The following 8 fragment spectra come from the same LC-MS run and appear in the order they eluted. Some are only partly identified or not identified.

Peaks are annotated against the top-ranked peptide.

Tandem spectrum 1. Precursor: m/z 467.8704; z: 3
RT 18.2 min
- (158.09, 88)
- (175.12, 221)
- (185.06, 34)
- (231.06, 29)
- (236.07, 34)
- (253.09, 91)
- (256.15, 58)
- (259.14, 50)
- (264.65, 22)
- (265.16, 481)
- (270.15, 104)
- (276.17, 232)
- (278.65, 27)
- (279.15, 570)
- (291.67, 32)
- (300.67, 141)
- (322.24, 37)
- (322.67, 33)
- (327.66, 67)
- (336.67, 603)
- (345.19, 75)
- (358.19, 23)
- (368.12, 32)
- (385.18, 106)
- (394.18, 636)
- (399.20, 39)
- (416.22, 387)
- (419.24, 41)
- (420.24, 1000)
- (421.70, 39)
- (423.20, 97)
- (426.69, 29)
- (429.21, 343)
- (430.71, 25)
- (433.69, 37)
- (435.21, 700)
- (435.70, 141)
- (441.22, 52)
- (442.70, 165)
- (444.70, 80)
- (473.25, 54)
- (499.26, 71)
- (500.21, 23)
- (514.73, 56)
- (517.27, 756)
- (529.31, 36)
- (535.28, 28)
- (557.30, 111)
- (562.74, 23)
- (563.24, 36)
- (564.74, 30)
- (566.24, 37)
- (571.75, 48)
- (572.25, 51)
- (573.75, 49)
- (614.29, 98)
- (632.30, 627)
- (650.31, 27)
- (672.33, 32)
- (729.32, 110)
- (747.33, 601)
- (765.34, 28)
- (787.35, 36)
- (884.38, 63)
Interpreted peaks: y1 +R = 175.12, y2 +T = 276.17, b1 +[TMTpro]-D = 420.24, b2 +H = 557.30, b2++ = 279.15, b3 +D = 672.33, b3++ = 336.67, b4 +D = 787.35, b4++ = 394.18, b5++ +T = 444.70, y1-NH3 = 158.09, y2-NH3 = 259.14, y3-H3PO4 = 345.19, y4-H3PO4 = 416.22, y5-H3PO4 = 517.27, y6-H3PO4 = 632.30, y7-H3PO4 = 747.33, y8-H3PO4 = 884.38, y8-H3PO4++ = 442.70, b2-H2O++ = 270.15, b3-H2O++ = 327.66, b4-H2O++ = 385.18, b5-H2O++ = 435.70, b7-H3PO4++ = 514.73, a2 = 529.31, precursor-H3PO4+++ = 435.21, internal-DD = 231.06, internal-HD = 253.09, internal-HDD = 368.12
Best match: [TMTpro]-DHDDTAS[Phospho]TR - 0.90; else [TMTpro]-DHDDT[Phospho]ASTR - 0.05
The peaks do not settle the modification site.
Calculated mass: 1400.5894 Da; Precursor mass error: -0.0 ppm; Intensity explained: 77%; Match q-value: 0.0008; Protein match: Homeobox protein Meis1 (MEIS1, O00470); Residues: 216-224; Residues the ladder does not order: A6-S7

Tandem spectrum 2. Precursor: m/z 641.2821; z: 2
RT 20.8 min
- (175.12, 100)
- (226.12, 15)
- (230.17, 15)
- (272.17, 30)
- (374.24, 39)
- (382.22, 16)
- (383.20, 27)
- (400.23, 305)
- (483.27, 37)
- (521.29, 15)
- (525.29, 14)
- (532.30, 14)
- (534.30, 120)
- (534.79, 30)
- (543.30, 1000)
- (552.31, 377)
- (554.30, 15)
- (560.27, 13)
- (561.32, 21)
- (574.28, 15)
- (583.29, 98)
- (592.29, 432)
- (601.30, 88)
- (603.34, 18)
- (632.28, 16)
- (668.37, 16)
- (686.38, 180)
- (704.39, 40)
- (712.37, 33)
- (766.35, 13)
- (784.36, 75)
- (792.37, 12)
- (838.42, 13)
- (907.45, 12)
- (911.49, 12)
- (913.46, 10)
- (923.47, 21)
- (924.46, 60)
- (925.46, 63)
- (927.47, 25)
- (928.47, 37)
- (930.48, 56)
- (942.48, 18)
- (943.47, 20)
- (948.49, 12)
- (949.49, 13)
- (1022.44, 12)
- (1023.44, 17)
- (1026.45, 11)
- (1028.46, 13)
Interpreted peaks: y1 +R = 175.12, y3 +PQ = 400.23, y3-H2O = 382.22, y3-NH3 = 383.20, y4-H3PO4 = 483.27, y5-H3PO4 = 554.30, y7-H3PO4 = 712.37, b3-H3PO4 = 532.30, b4-H3PO4 = 603.34, b5-H3PO4 = 784.36, precursor-H3PO4++ = 592.29, precursor-H2O++ = 632.28
Best match: [TMTpro]-S[Phospho]GTAT[Phospho]PQR - 0.98
Calculated mass: 1280.5488 Da; Precursor mass error: +0.7 ppm; Intensity explained: 30%; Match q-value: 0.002; Protein match: 5'-AMP-activated protein kinase catalytic subunit alpha-1 (PRKAA1, Q13131); Residues: 486-493; Residues the ladder does not order: S1-T5, P6-Q7

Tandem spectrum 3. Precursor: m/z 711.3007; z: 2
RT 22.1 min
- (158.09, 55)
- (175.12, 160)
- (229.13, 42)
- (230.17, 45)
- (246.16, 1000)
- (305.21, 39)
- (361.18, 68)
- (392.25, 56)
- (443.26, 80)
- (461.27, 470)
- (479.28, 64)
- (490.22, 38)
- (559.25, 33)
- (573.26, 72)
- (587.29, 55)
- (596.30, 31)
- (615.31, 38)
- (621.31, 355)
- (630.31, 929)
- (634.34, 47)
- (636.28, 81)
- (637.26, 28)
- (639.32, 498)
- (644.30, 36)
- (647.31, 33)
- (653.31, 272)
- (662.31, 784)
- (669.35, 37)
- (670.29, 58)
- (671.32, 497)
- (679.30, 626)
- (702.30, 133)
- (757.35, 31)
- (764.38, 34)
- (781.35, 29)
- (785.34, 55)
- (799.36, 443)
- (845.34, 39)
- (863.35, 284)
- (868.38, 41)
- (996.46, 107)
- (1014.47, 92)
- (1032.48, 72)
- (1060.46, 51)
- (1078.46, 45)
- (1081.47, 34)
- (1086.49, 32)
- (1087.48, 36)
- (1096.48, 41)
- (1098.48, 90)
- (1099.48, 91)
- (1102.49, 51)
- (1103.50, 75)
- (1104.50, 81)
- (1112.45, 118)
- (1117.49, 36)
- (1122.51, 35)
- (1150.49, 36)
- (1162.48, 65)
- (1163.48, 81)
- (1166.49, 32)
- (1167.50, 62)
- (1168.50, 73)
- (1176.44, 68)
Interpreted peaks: y1 +R = 175.12, y2 +A = 246.16, y3 +D = 361.18, y4 +E = 490.22, y5 +M[Oxidation] = 637.26, y7 +PE = 863.35, b1 +[TMTpro]-S = 392.25, b2 +S[Phospho] = 559.25, b4 +PE = 785.34, b7 +M[Oxidation]ED = 1176.44, y1-NH3 = 158.09, y2-NH3 = 229.13, y5-CH4SO = 573.26, y7-CH4SO = 799.36, y7-H2O = 845.34, b2-H3PO4 = 461.27, b5-CH4SO = 868.38, b7-H3PO4 = 1078.46, b7-CH4SO = 1112.45, a4 = 757.35, precursor-H3PO4++ = 662.31, precursor-CH4SO++ = 679.30, precursor-H2O++ = 702.30, intact tag = 305.21
Best match: [TMTpro]-SS[Phospho]PEM[Oxidation]EDAR - 0.99
Calculated mass: 1420.5866 Da; Precursor mass error: +0.2 ppm; Intensity explained: 51%; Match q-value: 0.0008; Protein match: Msx2-interacting protein (SPEN, Q96T58); Residues: 1005-1013; Residues the ladder does not order: P3-E4

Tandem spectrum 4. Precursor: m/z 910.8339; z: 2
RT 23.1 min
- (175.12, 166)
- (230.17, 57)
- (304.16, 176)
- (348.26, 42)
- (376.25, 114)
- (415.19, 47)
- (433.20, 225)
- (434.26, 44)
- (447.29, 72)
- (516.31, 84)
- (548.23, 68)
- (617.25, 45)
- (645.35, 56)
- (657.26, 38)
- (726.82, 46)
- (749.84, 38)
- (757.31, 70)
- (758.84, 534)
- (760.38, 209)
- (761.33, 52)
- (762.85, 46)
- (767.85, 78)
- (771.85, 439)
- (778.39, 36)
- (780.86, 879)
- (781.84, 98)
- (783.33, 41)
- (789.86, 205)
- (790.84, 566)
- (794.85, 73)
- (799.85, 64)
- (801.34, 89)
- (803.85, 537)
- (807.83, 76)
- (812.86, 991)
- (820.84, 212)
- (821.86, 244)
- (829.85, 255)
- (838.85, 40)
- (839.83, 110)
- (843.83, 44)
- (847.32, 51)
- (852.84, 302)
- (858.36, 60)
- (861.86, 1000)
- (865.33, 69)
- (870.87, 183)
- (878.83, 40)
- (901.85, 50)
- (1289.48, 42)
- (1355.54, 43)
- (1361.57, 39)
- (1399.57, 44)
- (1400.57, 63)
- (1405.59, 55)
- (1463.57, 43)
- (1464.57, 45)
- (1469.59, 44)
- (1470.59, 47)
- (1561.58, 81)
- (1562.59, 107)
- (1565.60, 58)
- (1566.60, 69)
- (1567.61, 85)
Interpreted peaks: y1 +R = 175.12, y2 +E = 304.16, y3 +E = 433.20, y4 +D = 548.23, b1 +[TMTpro]-A = 376.25, b2 +A = 447.29, b5 +S[Phospho]ED = 858.36, y3-H2O = 415.19, y5-H3PO4 = 617.25, y7-H3PO4 = 865.33, b3-H3PO4 = 516.31, b4-H3PO4 = 645.35, b5-H3PO4 = 760.38, a1 = 348.26, precursor-CH4SO++ = 878.83
Best match: [TMTpro]-AAS[Phospho]EDM[Oxidation]TS[Phospho]DEER - 0.90; else [TMTpro]-AAS[Phospho]EDM[Oxidation]T[Phospho]SDEER - 0.05
The peaks do not settle the modification site.
Calculated mass: 1819.6545 Da; Precursor mass error: -0.7 ppm; Intensity explained: 15%; Protein match: Protein capicua homolog (CIC, Q96RK0); Residues: 1338-1349; Residues the ladder does not order: S3-D5, M6-S8

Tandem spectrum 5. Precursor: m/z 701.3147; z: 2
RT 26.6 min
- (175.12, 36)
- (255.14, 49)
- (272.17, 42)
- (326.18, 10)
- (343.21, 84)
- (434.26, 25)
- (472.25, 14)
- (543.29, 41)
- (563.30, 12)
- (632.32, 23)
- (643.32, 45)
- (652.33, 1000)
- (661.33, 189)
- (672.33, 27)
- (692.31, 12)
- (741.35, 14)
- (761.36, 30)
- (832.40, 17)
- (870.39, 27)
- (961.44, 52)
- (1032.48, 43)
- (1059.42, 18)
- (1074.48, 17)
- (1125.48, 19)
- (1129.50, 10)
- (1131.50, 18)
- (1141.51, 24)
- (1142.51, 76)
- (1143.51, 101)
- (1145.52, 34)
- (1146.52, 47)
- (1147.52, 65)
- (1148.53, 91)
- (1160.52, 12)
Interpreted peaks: y1 +R = 175.12, y2 +P = 272.17, y3 +A = 343.21, y4 +E = 472.25, y5 +A = 543.29, y6 +E = 672.33, b1 +[TMTpro]-E = 434.26, b2 +E = 563.30, b6 = 1059.42, y2-NH3 = 255.14, y3-NH3 = 326.18, y7-H3PO4 = 741.35, y8-H3PO4 = 870.39, b3-H3PO4 = 632.32, b4-H3PO4 = 761.36, b5-H3PO4 = 832.40, b6-H3PO4 = 961.44, b7-H3PO4 = 1032.48, precursor-H3PO4++ = 652.33, precursor-H2O++ = 692.31
Best match: [TMTpro]-EES[Phospho]EAEAPR - 0.99
Calculated mass: 1400.6145 Da; Precursor mass error: +0.2 ppm; Intensity explained: 68%; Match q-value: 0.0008; Protein match: Nestin (NES, P48681); Residues: 1173-1181; Residues the ladder does not order: none

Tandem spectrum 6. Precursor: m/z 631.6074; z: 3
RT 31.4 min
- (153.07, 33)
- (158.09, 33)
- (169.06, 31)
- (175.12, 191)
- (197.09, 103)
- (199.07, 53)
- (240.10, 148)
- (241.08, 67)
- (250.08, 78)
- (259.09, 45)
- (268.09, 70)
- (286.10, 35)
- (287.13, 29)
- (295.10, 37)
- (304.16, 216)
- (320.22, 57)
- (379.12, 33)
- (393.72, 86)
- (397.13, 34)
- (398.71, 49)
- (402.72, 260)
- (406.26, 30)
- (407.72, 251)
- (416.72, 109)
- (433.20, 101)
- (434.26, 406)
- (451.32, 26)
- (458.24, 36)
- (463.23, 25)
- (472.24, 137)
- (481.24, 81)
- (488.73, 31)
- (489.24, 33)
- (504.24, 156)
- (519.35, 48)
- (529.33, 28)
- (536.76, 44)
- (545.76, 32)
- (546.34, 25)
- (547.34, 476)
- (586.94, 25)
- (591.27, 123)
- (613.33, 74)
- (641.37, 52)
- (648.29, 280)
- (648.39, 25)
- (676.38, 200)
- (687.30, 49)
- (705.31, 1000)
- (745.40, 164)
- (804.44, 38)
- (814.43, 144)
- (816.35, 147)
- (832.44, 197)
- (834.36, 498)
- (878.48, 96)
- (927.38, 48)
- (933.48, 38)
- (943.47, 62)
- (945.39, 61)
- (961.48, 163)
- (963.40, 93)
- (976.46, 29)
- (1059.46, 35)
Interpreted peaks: y1 +R = 175.12, y2 +E = 304.16, y3 +E = 433.20, y4 +A = 504.24, y5 +S = 591.27, y6 +G = 648.29, y7 +G = 705.31, y8 +E = 834.36, y9 +E = 963.40, b1 +[TMTpro]-E = 434.26, b2 +L = 547.34, b3 +E = 676.38, b6 +S[Phospho]SE = 1059.46, y1-NH3 = 158.09, y2-NH3 = 287.13, y7-H2O = 687.30, y8-H2O = 816.35, y9-H2O = 945.39, b2-H2O = 529.33, b4-H3PO4 = 745.40, b5-H3PO4 = 832.44, b6-H3PO4 = 961.48, a1 = 406.26, a2 = 519.35, a3 = 648.39, internal-EE-H2O = 241.08, internal-EE = 259.09
Best match: [TMTpro]-ELES[Phospho]SEEGGSAEER - 0.75; else [TMTpro]-ELESS[Phospho]EEGGSAEER - 0.25
The peaks do not settle the modification site.
Protein match: Protein Njmu-R1 (C17orf75, Q9HAS0); Residues: 15-28

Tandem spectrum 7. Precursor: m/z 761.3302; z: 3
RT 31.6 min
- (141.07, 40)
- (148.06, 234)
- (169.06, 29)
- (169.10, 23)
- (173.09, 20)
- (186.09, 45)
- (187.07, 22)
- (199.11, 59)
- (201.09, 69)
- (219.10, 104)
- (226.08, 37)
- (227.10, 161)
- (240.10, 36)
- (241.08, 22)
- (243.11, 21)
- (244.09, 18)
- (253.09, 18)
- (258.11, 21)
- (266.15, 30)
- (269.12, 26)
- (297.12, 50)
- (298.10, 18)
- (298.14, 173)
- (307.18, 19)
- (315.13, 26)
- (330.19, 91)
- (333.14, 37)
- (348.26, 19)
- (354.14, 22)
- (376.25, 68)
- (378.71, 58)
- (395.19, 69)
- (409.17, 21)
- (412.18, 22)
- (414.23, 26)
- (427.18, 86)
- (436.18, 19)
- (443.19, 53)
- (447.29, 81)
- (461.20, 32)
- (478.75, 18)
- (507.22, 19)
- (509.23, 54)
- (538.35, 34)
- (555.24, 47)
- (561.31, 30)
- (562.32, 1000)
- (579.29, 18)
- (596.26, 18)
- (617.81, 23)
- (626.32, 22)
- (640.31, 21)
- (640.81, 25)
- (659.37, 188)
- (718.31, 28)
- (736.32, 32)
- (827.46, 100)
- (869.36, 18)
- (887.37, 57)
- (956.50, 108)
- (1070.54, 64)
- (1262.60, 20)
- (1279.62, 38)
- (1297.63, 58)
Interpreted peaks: y1 +E = 148.06, y2 +A = 219.10, y4 +GG = 333.14, y5 +Q = 461.20, y9 = 887.37, b1 +[TMTpro]-A = 376.25, b2 +A = 447.29, b3 +D = 562.32, b4 +P = 659.37, b6 +PA = 827.46, b7 +E = 956.50, b8 +N = 1070.54, y2-H2O = 201.09, y3-H2O = 258.11, y4-H2O = 315.13, y5-H2O = 443.19, y9-H2O = 869.36, b11-H3PO4 = 1297.63, a1 = 348.26, internal-PA = 169.10, internal-QG = 186.09, internal-AD = 187.07, internal-PE-CO = 199.11, internal-EN-H2O = 226.08, internal-PE = 227.10, internal-QGG = 243.11, internal-EN = 244.09, internal-PPA = 266.15, internal-PAE = 298.14, internal-PPAE = 395.19, internal-PAEN = 412.18, internal-PEAE = 427.18, internal-PPAEN = 509.23, internal-PEAEQ = 555.24, internal-PPAENS = 596.26
Best match: [TMTpro]-AADPPAENSS[Phospho]APEAEQGGAE - 0.90; else [TMTpro]-AADPPAENS[Phospho]SAPEAEQGGAE - 0.10
The peaks do not settle the modification site.
Calculated mass: 2280.9708 Da; Precursor mass error: -0.9 ppm; Intensity explained: 79%; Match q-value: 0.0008; Protein match: Y-box-binding protein 1 (YBX1, P67809); Residues: 305-324; Residues the ladder does not order: P5-A6, S9-A11, P12-E15

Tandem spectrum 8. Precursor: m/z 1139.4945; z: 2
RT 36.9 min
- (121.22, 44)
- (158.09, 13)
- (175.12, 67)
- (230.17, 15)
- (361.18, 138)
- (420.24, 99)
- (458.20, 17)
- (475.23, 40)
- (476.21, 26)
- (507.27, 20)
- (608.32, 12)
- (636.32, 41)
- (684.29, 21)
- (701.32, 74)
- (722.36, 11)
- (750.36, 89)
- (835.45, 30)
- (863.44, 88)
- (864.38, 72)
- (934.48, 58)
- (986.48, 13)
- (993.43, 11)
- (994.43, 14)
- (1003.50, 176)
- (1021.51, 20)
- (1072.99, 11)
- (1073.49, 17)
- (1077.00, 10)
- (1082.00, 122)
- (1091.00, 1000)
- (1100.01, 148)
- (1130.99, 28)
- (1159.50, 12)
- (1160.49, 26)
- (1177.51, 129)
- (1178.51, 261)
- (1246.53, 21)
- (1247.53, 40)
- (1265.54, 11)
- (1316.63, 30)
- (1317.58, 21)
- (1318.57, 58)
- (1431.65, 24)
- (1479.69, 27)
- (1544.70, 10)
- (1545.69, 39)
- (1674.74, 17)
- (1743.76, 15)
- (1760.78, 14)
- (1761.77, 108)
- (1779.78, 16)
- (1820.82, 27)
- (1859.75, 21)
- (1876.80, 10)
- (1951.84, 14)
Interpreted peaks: y1 +R = 175.12, y3 +GE = 361.18, y4 +N = 475.23, y6 +PE = 701.32, y7 +Y = 864.38, y8 +E = 993.43, y10 +PS = 1177.51, b1 +[TMTpro]-D = 420.24, b2 +S = 507.27, b3 +E = 636.32, b4 +N = 750.36, b5 +L = 863.44, b6 +A = 934.48, y1-NH3 = 158.09, y4-NH3 = 458.20, y6-NH3 = 684.29, y10-H2O = 1159.50, y10-NH3 = 1160.49, y11-H3PO4 = 1246.53, y12-H3PO4 = 1317.58, y14-H3PO4 = 1544.70, y16-H3PO4 = 1760.78, b7-H3PO4 = 1003.50, b10-H3PO4 = 1316.63, b11-H3PO4 = 1479.69, a3 = 608.32, a4 = 722.36, a5 = 835.45, precursor-NH3++ = 1130.99, y8 isotope = 994.43
Best match: [TMTpro]-DSENLAS[Phospho]PSEYPENGER - 0.95
Calculated mass: 2276.9759 Da; Precursor mass error: -0.6 ppm; Intensity explained: 40%; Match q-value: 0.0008; Protein match: Nuclear pore complex protein Nup98-Nup96 (NUP98, P52948); Residues: 617-633; Residues the ladder does not order: P8-S9, P12-E13, G15-E16

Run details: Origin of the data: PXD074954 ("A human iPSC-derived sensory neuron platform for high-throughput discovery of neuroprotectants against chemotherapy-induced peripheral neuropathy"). Biological source: Homo sapiens. Experimental condition: run type: fraction series; extract: Fe-NTA phosphopeptide enrichment; fraction: 5. Proteins were proteolysed with trypsin. Which instrument and fragmentation? Orbitrap Ascend and HCD.